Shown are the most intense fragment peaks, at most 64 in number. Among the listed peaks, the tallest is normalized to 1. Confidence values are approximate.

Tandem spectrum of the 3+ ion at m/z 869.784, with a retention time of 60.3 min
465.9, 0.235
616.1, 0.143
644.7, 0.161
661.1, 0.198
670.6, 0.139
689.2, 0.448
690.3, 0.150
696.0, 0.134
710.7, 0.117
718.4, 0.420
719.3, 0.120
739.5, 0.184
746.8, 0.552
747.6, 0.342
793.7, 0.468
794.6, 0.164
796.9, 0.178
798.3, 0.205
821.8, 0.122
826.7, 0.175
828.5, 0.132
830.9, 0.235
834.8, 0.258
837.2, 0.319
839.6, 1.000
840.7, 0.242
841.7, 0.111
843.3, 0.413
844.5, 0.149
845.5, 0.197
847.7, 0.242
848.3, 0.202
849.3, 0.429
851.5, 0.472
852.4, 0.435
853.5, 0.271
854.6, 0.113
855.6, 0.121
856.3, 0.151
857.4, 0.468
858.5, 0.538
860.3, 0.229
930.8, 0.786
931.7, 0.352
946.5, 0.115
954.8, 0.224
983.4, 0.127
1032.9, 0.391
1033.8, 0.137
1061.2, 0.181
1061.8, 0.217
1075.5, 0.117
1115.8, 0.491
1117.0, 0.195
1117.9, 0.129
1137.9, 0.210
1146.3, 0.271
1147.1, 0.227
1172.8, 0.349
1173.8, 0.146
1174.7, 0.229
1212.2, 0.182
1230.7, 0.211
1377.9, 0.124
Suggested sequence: KMNLGVGAYRDDNGK[Carboxymethyl]PYVLPSVR
Chance of being right: 70%
Ion assignments: y8^2+ (465.9), y11^2+ (644.7), b12^2+ (661.1), y6 (670.6), b14^2+ (746.8), y14^2+ (837.2), b15^2+ (839.6), y8 (930.8), y8 M+1 (931.7), y16^2+ (954.8), y17^2+ (983.4), y18^2+ (1032.9), y19^2+ (1061.2), b19^2+ (1075.5), y21^2+ (1174.7)

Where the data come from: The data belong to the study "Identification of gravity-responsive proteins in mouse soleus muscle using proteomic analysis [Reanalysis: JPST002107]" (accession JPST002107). The sample analysed here came from Mus musculus. Proteomic study of mouse soleus muscle under altered gravity (spaceflight, hypergravity and hindlimb unloading) to find gravity-responsive proteins linked to muscle and bone loss. Muscles from male C57BL/6J mice were analysed against matched controls, and soluble and insoluble protein fractions appear to have been measured separately. The enzyme used for digestion was trypsin. Acquisition instrument: LTQ Orbitrap Elite. Low-resolution MS/MS; allow 0.5 m/z on fragment masses.